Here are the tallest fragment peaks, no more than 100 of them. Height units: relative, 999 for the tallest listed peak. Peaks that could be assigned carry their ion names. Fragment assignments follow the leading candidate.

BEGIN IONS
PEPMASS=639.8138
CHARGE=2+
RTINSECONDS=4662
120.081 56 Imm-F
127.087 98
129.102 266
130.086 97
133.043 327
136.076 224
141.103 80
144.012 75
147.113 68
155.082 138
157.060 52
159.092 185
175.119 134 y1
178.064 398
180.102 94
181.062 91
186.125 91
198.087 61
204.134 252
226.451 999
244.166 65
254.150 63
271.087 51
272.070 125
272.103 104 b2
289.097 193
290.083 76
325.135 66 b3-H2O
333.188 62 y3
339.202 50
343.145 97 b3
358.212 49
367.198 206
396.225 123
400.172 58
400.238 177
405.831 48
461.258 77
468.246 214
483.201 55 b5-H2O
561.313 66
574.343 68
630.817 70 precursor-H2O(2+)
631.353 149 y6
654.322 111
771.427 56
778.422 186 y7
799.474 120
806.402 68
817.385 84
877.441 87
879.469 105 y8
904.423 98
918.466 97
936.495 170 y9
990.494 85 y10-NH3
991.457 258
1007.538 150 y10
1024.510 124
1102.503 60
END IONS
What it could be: {"C(pyrocam)KAGTFGLQSAR": 0.75}

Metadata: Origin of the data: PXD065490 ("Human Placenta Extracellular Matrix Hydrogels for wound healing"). Species of origin: Homo sapiens. The sample: material: decellularized placental extracellular matrix. The peptides come from proteins digested with trypsin. Spectra were acquired on Orbitrap Exploris 480.